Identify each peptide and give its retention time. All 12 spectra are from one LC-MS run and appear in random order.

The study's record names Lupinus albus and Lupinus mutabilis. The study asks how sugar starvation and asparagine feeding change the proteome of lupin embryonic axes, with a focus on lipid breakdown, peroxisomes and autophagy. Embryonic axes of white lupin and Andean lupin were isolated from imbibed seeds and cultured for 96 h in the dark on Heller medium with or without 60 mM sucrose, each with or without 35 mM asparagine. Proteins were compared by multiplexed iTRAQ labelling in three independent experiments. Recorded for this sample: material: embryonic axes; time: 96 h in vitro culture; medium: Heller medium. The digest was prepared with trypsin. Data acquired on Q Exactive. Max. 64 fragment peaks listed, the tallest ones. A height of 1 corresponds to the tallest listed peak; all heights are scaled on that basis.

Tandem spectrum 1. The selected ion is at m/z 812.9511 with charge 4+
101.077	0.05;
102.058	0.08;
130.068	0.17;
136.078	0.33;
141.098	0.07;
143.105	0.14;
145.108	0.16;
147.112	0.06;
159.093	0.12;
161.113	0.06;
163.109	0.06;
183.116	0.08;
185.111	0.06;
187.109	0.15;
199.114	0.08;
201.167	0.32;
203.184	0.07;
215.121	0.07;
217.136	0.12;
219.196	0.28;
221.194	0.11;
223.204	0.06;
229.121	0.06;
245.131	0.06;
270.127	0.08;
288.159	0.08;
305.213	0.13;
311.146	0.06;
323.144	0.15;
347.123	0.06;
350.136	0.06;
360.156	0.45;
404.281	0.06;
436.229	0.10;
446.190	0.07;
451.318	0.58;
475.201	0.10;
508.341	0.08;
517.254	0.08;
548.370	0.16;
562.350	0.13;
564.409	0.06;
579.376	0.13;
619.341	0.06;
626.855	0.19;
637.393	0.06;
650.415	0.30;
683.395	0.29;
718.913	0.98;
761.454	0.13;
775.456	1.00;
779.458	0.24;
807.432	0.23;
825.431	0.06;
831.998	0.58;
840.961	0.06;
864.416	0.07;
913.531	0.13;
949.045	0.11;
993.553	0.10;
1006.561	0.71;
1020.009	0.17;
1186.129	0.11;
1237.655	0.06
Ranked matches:
1) (itraq8)-QK(itraq8)EEELALLYADPFDVEAQK(itraq8) [99%]
Peak annotations:
775.456 b8^2
718.913 b7^2
1006.561 b12^2
831.998 b9^2
451.318 y1
360.156 internal DPF
136.078 imm(Y)
650.415 y3
683.395 b6^2
779.458 y4
626.855 b5^2
305.213 cleaved tag
562.350 y2-NH3
913.531 b10^2
579.376 y2
761.454 y4-H2O
949.045 b11^2
1186.129 b15^2
993.553 y6
350.136 internal YAD
619.341 y8^2
Elution time: 129.4 minutes

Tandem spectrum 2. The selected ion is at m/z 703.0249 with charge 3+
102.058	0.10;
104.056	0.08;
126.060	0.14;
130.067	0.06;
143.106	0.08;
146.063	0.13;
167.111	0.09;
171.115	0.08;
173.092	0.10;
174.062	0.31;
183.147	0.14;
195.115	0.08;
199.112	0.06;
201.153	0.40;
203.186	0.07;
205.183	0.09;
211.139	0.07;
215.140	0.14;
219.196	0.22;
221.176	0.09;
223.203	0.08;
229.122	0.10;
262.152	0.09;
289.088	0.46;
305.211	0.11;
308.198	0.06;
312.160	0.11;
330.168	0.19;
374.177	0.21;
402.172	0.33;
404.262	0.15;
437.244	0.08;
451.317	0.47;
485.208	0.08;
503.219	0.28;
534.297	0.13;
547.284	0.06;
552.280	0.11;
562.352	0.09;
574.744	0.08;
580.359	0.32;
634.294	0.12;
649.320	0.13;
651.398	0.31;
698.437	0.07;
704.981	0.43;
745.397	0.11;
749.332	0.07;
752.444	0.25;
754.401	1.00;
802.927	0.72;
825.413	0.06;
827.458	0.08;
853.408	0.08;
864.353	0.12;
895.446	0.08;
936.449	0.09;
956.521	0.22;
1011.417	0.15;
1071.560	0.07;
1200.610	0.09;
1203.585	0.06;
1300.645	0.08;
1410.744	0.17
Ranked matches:
1) (ac)-MDLTPPPIEDGFTAEK(itraq8) [99%]
Peak annotations:
754.401 y11^2
802.927 y12^2
451.317 y1
289.088 b2
402.172 b3
580.359 y2
174.062 b1
651.398 y3
503.219 b4
752.444 y4
956.521 y6
374.177 a3
330.168 internal DLT
1410.744 y10
215.140 internal LT
146.063 a1
649.320 internal PPPIED
745.397 y11-H2O^2
305.211 cleaved tag
173.092 internal TA
1200.610 y8
562.352 y2-H2O
485.208 b4-H2O
104.056 imm(M)
1071.560 y7
308.198 internal PPI
Elution time: 132.9 minutes

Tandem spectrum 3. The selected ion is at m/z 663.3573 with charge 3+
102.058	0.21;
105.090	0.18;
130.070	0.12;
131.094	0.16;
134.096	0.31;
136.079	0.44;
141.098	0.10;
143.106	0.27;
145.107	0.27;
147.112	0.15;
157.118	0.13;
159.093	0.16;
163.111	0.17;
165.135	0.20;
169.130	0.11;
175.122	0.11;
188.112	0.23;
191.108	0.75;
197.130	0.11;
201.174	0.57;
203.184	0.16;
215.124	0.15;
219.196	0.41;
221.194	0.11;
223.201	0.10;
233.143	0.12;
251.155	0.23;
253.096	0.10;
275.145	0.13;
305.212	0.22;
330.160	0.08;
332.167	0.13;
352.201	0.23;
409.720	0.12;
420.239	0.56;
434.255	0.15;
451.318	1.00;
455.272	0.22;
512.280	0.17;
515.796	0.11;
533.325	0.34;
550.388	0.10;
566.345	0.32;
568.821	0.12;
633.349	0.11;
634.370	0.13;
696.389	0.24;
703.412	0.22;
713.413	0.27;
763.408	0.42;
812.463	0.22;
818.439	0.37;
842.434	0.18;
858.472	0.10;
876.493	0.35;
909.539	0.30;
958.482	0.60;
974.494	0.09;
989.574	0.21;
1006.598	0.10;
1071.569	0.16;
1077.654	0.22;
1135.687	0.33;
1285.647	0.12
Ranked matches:
1) (itraq8)-DIYFDLVDHDK(itraq8) [99%]
Peak annotations:
451.318 y1
958.482 b5
420.239 b1
136.079 imm(Y)
818.439 y4
533.325 b2
566.345 y2
696.389 b3
352.201 y3^2
305.212 cleaved tag
703.412 y3
1071.569 b6
409.720 y4^2
515.796 y6^2
Elution time: 93.5 minutes

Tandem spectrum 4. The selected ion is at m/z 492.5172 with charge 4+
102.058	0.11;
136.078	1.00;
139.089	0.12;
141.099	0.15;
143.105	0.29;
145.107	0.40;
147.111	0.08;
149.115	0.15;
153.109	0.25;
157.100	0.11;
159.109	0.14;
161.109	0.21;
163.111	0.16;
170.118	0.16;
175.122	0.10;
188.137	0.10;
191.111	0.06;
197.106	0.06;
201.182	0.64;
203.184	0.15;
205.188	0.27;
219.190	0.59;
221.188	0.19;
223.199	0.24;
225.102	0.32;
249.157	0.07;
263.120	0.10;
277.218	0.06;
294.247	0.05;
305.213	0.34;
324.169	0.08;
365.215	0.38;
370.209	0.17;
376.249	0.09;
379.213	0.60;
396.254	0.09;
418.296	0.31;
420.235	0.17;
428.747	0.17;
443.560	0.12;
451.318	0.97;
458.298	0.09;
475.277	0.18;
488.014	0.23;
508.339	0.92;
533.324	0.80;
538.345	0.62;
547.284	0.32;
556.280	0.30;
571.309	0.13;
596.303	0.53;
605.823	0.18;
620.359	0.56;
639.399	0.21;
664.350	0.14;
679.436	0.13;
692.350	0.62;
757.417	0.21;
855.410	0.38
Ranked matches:
1) (itraq8)-LDSHVYGDHTSK(itraq8) [99%]
Peak annotations:
136.078 imm(Y)
451.318 y1
533.324 b2
538.345 y2
379.213 b4^2
620.359 b3
596.303 b8^2
305.213 cleaved tag
547.284 y7-H2O^2
418.296 b1
556.280 y7^2
488.014 p-H2O^4
757.417 b4
639.399 y3
605.823 y8^2
428.747 b5^2
370.209 b4-H2O^2
443.560 b9^3
324.169 internal SHV
Elution time: 173.4 minutes

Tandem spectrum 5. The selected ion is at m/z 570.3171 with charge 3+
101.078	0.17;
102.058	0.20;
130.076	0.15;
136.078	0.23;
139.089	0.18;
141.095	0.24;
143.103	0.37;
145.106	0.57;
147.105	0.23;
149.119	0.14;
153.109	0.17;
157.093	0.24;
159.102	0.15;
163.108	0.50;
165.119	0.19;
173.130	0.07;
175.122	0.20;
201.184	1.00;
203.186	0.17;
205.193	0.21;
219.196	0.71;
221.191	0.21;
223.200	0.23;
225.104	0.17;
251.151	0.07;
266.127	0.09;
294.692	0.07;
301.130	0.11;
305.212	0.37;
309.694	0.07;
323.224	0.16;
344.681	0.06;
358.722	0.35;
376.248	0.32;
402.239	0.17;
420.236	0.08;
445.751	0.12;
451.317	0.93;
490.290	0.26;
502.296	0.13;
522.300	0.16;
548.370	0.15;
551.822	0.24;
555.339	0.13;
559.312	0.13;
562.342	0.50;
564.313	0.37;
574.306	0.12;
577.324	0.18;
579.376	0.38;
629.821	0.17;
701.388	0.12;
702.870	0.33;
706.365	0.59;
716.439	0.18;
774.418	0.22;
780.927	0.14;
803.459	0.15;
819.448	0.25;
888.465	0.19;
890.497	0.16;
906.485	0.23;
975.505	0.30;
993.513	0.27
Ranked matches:
1) (itraq8)-ANSELSSHQK(itraq8) [99%]
Peak annotations:
451.317 y1
706.365 b4
562.342 y2-NH3
579.376 y2
564.313 p-H2O^3
305.212 cleaved tag
358.722 y3^2
376.248 b1
975.505 b7-H2O
993.513 b7
490.290 b2
819.448 b5
906.485 b6
888.465 b6-H2O
577.324 b3
716.439 y3
629.821 b9^2
402.239 y4^2
890.497 y5
803.459 y4
559.312 b3-H2O
502.296 y6^2
445.751 y5^2
Elution time: 22.6 minutes

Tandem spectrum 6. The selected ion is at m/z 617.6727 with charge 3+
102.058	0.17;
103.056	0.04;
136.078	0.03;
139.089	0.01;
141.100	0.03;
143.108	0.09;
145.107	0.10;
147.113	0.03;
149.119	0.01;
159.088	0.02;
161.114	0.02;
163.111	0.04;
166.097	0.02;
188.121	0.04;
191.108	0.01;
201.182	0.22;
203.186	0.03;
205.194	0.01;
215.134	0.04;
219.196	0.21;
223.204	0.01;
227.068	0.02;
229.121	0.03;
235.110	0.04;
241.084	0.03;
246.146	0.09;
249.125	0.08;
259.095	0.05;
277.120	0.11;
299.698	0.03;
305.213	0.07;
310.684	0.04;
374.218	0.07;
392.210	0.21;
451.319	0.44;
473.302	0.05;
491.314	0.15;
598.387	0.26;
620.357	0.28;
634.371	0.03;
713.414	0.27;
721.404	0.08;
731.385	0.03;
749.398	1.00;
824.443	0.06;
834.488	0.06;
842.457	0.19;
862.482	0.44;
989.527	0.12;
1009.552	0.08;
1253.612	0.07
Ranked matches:
1) (itraq8)-SVEEIFEDFK(itraq8) [99%]
Peak annotations:
749.398 b4
862.482 b5
451.319 y1
620.357 b3
713.414 y3
598.387 y2
842.457 y4
491.314 b2
989.527 y5
277.120 internal FE
249.125 internal FE-CO
1009.552 b6
721.404 a4
305.213 cleaved tag
1253.612 b8
834.488 a5
824.443 y4-H2O
259.095 internal EE
473.302 b2-H2O
241.084 internal EE-H2O
731.385 b4-H2O
299.698 y2^2
Elution time: 138.3 minutes

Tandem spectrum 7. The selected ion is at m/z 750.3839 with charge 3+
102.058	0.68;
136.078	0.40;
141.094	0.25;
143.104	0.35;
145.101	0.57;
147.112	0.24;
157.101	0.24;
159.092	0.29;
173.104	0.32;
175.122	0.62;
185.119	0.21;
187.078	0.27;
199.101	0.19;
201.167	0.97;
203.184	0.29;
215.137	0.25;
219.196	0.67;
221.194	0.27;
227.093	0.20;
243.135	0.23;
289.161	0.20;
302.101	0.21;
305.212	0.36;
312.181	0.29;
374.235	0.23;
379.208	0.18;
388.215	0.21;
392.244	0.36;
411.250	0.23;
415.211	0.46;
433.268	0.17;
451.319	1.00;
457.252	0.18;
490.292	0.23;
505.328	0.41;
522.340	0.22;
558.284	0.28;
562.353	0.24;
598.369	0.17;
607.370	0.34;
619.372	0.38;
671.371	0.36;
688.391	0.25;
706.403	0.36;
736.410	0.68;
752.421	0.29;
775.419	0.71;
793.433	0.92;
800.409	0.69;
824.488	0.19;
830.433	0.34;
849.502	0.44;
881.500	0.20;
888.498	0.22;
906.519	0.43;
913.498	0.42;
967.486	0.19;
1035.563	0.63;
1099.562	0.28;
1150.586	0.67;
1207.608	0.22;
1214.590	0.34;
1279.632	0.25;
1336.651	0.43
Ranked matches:
1) (itraq8)-SIGGSSLEDGEIELM(ox)VHR [99%]
Peak annotations:
793.433 b6
775.419 b6-H2O
800.409 y6
736.410 y6-CH4SO
1150.586 b9
1035.563 b8
175.122 y1
1336.651 b11
906.519 b7
913.498 y7
505.328 b2
619.372 b4
305.212 cleaved tag
392.244 b1
671.371 y5
706.403 b5
607.370 y5-CH4SO
1214.590 y10
312.181 y2
1099.562 y9
558.284 y4
1279.632 y11-CH4SO
215.137 internal LE-CO
688.391 b5-H2O
562.353 b3
243.135 internal LE
411.250 y3
888.498 b7-H2O
1207.608 b10
302.101 internal EDG
457.252 y7^2
Elution time: 178.6 minutes

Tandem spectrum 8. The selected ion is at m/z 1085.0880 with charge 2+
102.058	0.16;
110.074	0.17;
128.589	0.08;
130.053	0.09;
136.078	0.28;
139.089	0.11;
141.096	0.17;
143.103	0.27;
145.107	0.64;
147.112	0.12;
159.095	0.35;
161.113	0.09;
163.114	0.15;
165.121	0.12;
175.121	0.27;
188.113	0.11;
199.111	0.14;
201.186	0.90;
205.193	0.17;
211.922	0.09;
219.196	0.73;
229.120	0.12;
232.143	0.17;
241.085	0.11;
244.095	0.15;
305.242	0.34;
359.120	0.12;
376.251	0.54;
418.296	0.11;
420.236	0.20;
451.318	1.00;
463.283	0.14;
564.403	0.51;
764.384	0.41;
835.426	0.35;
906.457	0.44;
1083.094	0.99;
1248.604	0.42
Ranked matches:
1) (itraq8)-ASWDAAVQDIEDLK(itraq8) [99%]
Peak annotations:
451.318 y1
376.251 b1
564.403 y2
906.457 b6
1248.604 b9
764.384 b4
835.426 b5
463.283 b2
Elution time: 139.4 minutes

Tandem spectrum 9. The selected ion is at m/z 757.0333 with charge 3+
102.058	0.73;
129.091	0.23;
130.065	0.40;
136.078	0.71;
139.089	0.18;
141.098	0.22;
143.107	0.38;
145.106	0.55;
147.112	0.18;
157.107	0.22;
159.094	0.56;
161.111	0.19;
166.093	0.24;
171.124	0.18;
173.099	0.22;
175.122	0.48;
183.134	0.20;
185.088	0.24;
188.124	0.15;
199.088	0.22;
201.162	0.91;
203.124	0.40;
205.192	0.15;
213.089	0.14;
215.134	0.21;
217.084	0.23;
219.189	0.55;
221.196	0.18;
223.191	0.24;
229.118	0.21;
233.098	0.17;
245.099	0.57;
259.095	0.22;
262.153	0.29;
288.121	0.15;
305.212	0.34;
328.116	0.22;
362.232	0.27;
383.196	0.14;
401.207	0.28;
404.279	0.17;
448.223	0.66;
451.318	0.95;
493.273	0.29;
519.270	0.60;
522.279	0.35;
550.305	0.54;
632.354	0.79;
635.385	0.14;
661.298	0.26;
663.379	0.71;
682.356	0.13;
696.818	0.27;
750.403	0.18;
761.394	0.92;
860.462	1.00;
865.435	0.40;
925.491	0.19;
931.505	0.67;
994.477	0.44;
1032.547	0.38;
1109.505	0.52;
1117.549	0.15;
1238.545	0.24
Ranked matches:
1) (itraq8)-GMGLSDEDETAVQLAWSR [90%]
Peak annotations:
632.354 y5
663.379 b4
448.223 y3
519.270 y4
159.094 imm(W)
550.305 b3
1109.505 b8
175.122 y1
994.477 b7
865.435 b6
305.212 cleaved tag
262.153 y2
493.273 b2
362.232 b1
1238.545 b9
157.107 y1-H2O
750.403 b5
635.385 a4
Elution time: 132.1 minutes

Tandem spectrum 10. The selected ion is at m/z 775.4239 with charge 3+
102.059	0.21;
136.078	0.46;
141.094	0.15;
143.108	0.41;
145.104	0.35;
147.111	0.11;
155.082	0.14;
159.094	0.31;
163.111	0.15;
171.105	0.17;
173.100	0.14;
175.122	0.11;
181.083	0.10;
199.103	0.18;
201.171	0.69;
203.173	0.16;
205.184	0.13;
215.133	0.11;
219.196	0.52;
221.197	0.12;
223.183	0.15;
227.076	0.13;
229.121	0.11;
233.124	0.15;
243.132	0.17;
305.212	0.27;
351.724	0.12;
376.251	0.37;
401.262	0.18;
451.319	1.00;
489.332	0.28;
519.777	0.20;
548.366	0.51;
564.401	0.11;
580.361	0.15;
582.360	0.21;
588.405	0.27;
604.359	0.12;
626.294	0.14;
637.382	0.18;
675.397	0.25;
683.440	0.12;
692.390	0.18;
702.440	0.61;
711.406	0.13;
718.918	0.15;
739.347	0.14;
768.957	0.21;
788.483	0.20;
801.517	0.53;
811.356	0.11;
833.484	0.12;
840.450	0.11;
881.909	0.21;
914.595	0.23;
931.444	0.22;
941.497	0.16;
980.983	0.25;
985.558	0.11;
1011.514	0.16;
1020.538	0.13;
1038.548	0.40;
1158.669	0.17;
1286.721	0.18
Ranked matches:
1) (itraq8)-ALVNVLEDQPTEEMK(itraq8) [99%]
Peak annotations:
451.319 y1
702.440 b4
801.517 b5
1038.548 y6
376.251 b1
489.332 b2
305.212 cleaved tag
588.405 b3
914.595 b6
582.360 y2
519.777 y6^2
1286.721 b9
1158.669 b8
941.497 y5
1020.538 y6-H2O
711.406 y3
840.450 y4
Elution time: 104.9 minutes

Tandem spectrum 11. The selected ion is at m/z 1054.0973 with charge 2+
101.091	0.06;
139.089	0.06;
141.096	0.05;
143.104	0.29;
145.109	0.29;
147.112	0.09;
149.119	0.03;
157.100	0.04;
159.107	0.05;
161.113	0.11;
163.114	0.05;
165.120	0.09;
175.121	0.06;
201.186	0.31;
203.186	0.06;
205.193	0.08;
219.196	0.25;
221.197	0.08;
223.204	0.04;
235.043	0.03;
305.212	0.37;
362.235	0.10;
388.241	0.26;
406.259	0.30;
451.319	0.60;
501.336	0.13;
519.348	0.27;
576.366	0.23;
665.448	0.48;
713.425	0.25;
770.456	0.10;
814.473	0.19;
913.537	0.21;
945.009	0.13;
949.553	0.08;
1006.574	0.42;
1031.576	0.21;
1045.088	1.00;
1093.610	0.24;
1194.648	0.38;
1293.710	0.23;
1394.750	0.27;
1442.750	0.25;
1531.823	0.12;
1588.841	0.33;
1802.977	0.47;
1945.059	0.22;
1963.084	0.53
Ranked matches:
1) (itraq8)-TIGHTVTSPEDTIK(itraq8) [99%]
Peak annotations:
1045.088 p-H2O^2
451.319 y1
665.448 y3
1006.574 y6
1194.648 y8
305.212 cleaved tag
1588.841 y12
406.259 b1
519.348 b2
1394.750 y10
1442.750 b11
713.425 b4
1093.610 y7
1293.710 y9
576.366 b3
913.537 b6
814.473 b5
501.336 b2-H2O
1531.823 y11
Elution time: 43.4 minutes

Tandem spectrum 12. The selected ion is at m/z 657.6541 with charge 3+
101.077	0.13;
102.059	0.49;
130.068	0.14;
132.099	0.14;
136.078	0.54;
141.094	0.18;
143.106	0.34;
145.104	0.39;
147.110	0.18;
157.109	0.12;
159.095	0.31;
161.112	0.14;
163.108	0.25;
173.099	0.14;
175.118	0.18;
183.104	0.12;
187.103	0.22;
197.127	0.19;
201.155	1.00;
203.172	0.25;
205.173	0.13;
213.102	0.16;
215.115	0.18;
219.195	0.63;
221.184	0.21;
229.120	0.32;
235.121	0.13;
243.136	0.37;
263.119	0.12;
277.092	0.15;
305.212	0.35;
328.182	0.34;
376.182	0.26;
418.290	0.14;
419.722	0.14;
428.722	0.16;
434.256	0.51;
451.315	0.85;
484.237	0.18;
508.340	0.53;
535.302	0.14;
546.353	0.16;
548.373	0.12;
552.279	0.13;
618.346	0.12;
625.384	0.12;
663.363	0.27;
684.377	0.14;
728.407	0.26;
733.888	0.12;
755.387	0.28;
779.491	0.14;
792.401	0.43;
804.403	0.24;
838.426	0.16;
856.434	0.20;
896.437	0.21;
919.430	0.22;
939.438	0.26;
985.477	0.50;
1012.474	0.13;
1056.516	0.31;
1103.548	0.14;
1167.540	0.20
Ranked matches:
1) (itraq8)-ETQEM(ox)LDFC(mmts)GK(itraq8) [99%]
Peak annotations:
451.315 y1
508.340 y2
434.256 b1
792.401 b4
305.212 cleaved tag
663.363 b3
939.438 b5
804.403 y4
919.430 y5
1167.540 b7
1103.548 b7-CH4SO
535.302 b2
Elution time: 85.8 minutes